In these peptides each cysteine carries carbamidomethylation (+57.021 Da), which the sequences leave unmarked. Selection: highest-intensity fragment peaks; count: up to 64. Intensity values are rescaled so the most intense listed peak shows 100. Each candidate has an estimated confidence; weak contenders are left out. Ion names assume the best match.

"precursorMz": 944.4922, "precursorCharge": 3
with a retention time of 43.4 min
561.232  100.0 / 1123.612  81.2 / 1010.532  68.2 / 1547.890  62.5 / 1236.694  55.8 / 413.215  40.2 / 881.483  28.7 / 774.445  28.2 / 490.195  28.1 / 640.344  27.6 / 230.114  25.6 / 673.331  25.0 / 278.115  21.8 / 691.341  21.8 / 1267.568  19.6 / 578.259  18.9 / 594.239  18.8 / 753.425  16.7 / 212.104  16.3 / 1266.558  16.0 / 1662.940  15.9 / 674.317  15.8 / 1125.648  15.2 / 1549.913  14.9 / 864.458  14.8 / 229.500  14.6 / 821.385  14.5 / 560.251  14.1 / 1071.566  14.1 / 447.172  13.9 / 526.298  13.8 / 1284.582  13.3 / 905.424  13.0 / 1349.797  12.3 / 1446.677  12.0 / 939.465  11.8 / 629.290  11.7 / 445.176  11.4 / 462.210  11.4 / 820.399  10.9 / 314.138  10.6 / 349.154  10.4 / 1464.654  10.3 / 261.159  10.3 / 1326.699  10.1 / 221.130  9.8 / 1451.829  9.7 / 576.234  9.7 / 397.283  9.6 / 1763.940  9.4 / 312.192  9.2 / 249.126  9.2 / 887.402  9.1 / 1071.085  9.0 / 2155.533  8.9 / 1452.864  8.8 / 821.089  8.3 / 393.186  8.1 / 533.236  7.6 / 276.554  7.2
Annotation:
413.22	y3
526.30	y4
640.34	y5
753.43	y6
881.48	y7
1010.53	y8
1123.61	y9
1236.69	y10
1349.80	y11
1547.89	y13
774.45	y13^2
1763.94	y15
230.11	b2
578.26	b5
691.34	b6
939.47	b8
1284.58	b11
864.46	y7-17
212.10	b2-18
490.20	b4-17
560.25	b5-18
561.23	b5-17
673.33	b6-18
674.32	b6-17
820.40	b7-18
821.39	b7-17
1266.56	b11-18
1267.57	b11-17
1464.65	b13-18
221.13	internal FT-28
249.13	internal FT
261.16	internal IF
278.12	internal YN
312.19	internal PTL
314.14	internal TDP
349.15	internal YNA
447.17	internal TETD
Leading candidate: QTYNAIFTETDPTLLLEQLNIHEK
Estimated probability: 99%
Competing matches: none close
Formula: C127H199N31O42; Theoretical neutral mass: 2830.4389 Da; Mass error: +5.6 ppm; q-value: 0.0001; Residues the ladder does not order: Q1-T2, Y3-A5, F7-T8, T10-D11, P12-T13, H22-K24

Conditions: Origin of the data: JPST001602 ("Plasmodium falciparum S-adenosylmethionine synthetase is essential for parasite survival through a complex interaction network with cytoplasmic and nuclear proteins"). Biotin labelling (50 µM); streptavidin bead enrichment; SP3 tryptic digestion; nanoLC on HSS-T3 C18 with a 40-min gradient; Orbitrap Exploris 480 positive-mode DDA Top10; label-free quantification in MaxQuant; three technical replicates. Conditions of this sample: organism: Plasmodium falciparum; strain: NF54; extract: streptavidin pull-down of biotinylated proteins; method: nanoLC-MS/MS Orbitrap Exploris 480 DDA positive mode. Digest: trypsin. Which fragmentation method? HCD.